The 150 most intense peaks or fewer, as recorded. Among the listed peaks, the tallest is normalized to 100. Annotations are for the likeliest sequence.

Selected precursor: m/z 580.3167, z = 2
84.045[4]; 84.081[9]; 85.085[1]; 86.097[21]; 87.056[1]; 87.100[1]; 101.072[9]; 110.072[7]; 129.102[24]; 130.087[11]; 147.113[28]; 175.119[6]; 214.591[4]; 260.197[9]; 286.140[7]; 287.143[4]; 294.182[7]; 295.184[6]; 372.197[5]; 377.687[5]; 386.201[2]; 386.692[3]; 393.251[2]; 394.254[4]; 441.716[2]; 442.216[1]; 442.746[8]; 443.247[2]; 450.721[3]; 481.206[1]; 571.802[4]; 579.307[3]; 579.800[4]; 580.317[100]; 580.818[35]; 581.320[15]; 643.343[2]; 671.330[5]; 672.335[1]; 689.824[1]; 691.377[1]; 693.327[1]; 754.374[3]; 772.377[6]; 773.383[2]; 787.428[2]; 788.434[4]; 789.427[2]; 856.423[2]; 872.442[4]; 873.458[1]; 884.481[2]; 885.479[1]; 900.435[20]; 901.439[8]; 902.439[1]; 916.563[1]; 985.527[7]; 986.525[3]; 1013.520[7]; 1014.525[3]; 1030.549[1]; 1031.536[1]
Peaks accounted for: 147.113 [y1 +K]; 260.197 [y2 +I]; 691.377 [y6]; 788.434 [y7 +P]; 372.197 [b3 +SQR]; 671.330 [b6 +PCV]; 772.377 [b7 +T]; 386.692 [b7²⁺]; 900.435 [b8 +Q]; 450.721 [b8²⁺]; 1013.520 [b9 +I]; 129.102 [y1-H2O]; 130.087 [y1-NH3]; 754.374 [b7-H2O]; 377.687 [b7-H2O²⁺]; 441.716 [b8-H2O²⁺]; 872.442 [a8]; 985.527 [a9]; 571.802 [precursor-NH3²⁺]; 580.317 [precursor²⁺]; 84.045 [Q-NH3 immonium]; 84.081 [K-NH3 immonium]; 86.097 [L/I immonium]; 101.072 [Q immonium]; 85.085 [K-NH3 immonium 13C]; 87.100 [L/I immonium 13C]; 442.216 [b8-H2O²⁺ 13C]; 580.818 [precursor²⁺ 13C]; 581.320 [precursor²⁺ 13C2]; 672.335 [b6 13C]; 773.383 [b7 13C]; 901.439 [b8 13C]; 902.439 [b8 13C2]; 986.525 [a9 13C]; 1014.525 [b9 13C]
Assignment: SQRPCVTQIK (98%)
Mods: none; Theoretical neutral mass: 1158.6179 Da; Cleavages seen: 6 of 9; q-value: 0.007; Source protein: Krueppel-like factor 5 (Klf5, Q9Z0Z7); Organism: Mus musculus; Stretches of unproven order: S1-R3, C5-V6

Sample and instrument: Taxon: Mus musculus. Proteins were subjected to digestion with trypsin. Instrument: Q Exactive HF-X (fragmentation by HCD).